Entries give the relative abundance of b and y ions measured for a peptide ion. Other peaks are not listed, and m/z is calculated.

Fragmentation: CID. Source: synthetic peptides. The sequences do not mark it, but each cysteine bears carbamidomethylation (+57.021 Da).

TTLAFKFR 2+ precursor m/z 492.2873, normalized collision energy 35
175.119 | 0.110 y1
203.103 | 0.120 b2
299.179 | 0.080 y4++
316.187 | 0.070 b3
322.187 | 0.180 y2
334.698 | 0.060 y5++
387.224 | 0.070 b4
391.240 | 1.000 y6++
405.231 | 0.010 b7++
441.763 | 0.260 y7++
450.282 | 0.240 y3
534.292 | 0.030 b5
597.351 | 0.600 y4
668.388 | 0.660 y5
781.472 | 0.430 y6
809.456 | 0.040 b7

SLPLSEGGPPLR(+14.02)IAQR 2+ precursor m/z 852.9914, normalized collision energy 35
298.176 | 0.050 b3
303.178 | 0.030 y2
374.215 | 0.070 y3
411.260 | 0.010 b4
482.806 | 0.080 y8++
487.299 | 0.120 y4
498.292 | 0.010 b5
511.317 | 0.070 y9++
539.828 | 1.000 y10++
604.349 | 0.020 y11++
609.846 | 0.050 b12++
627.335 | 0.010 b6
647.865 | 0.060 y12++
657.415 | 0.060 y5
666.388 | 0.040 b13++
684.356 | 0.020 b7
704.407 | 0.020 y13++
741.378 | 0.020 b8
752.933 | 0.650 y14++
765.936 | 0.020 b15++
770.500 | 0.030 y6
809.475 | 0.080 y15++
838.430 | 0.240 b9
867.552 | 0.010 y7
935.483 | 0.010 b10
964.605 | 0.030 y8
1048.567 | 0.050 b11
1078.648 | 0.050 y10
1207.691 | 0.020 y11
1218.684 | 0.060 b12
1294.723 | 0.020 y12
1331.768 | 0.040 b13
1402.805 | 0.030 b14
1504.859 | 0.010 y14
1530.864 | 0.170 b15

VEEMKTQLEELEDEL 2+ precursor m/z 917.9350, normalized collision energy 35
358.161 | 0.150 b3
376.171 | 0.070 y3
423.705 | 0.040 b7++
489.201 | 0.100 b4
505.214 | 0.120 y4
544.768 | 0.010 b9++
617.296 | 0.140 b5
618.298 | 0.260 y5
665.832 | 0.080 b11++
673.838 | 0.040 y11++
718.344 | 0.140 b6
730.353 | 0.150 b12++
739.358 | 0.060 y12++
747.341 | 0.280 y6
787.866 | 0.470 b13++
803.879 | 0.130 y13++
846.403 | 0.310 b7
852.388 | 1.000 b14++
868.401 | 0.060 y14++
876.383 | 0.330 y7
959.487 | 0.610 b8
989.467 | 0.240 y8
1088.529 | 0.670 b9
1117.526 | 0.070 y9
1217.572 | 0.500 b10
1218.574 | 0.380 y10
1330.656 | 0.460 b11
1346.669 | 0.180 y11
1459.698 | 0.390 b12
1477.709 | 0.090 y12
1574.725 | 0.140 b13
1606.752 | 0.040 y13

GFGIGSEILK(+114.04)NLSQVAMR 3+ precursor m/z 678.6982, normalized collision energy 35
205.097 | 0.030 b2
262.119 | 0.110 b3
302.665 | 0.010 y5++
306.159 | 0.090 y2
346.181 | 0.020 y6++
375.203 | 0.130 b4
377.197 | 0.160 y3
402.723 | 0.010 y7++
432.224 | 0.030 b5
459.745 | 0.030 y8++
476.265 | 0.150 y4
519.256 | 0.020 b6
558.806 | 0.060 b10++
580.814 | 0.200 y9++
604.324 | 0.220 y5
615.828 | 0.070 b11++
637.356 | 0.130 y10++
648.299 | 0.060 b7
691.356 | 0.620 y6
693.898 | 0.100 y11++
715.886 | 0.060 b13++
758.419 | 0.120 y12++
761.383 | 0.090 b8
779.915 | 0.040 b14++
801.935 | 0.170 y13++
804.440 | 0.100 y7
829.449 | 0.070 b15++
830.446 | 1.000 y14++
864.968 | 0.130 b16++
874.467 | 0.140 b9
886.988 | 0.230 y15++
915.499 | 0.450 y16++
918.483 | 0.100 y8
930.488 | 0.040 b17++
1116.605 | 0.050 b10
1230.648 | 0.010 b11

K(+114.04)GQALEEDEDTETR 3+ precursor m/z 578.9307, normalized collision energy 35
175.119 | 0.040 y1
253.632 | 0.020 y4++
276.167 | 0.350 y2
300.167 | 0.050 b2
306.677 | 0.070 b5++
371.198 | 0.220 b6++
375.667 | 0.030 y6++
405.209 | 0.330 y3
428.225 | 0.110 b3
433.180 | 0.170 y7++
435.719 | 0.380 b7++
493.233 | 0.670 b8++
497.702 | 0.310 y8++
499.262 | 0.270 b4
506.257 | 0.450 y4
557.754 | 1.000 b9++
562.223 | 0.300 y9++
612.346 | 0.580 b5
615.268 | 0.410 b10++
618.765 | 0.080 y10++
621.284 | 0.820 y5
654.284 | 0.080 y11++
665.792 | 0.310 b11++
718.313 | 0.020 y12++
730.313 | 0.320 b12++
741.389 | 0.580 b6
746.824 | 0.020 y13++
750.326 | 0.390 y6
780.837 | 0.140 b13++
865.353 | 0.430 y7
870.432 | 0.180 b7
985.458 | 0.080 b8
994.396 | 0.210 y8
1114.501 | 0.010 b9
1123.439 | 0.060 y9

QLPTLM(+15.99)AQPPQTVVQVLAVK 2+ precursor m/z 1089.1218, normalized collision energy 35
430.302 | 0.010 y4
657.429 | 0.020 y6
700.370 | 0.010 b6
756.498 | 0.030 y7
771.407 | 0.030 b7
855.566 | 0.010 y8
899.466 | 0.200 b8
968.550 | 0.450 y18++
996.518 | 0.020 b9
1025.093 | 0.020 y19++
1181.725 | 0.030 y11
1278.778 | 1.000 y12
1406.837 | 0.060 y13
1421.746 | 0.020 b13
1477.874 | 0.080 y14
1520.814 | 0.010 b14
1624.909 | 0.050 y15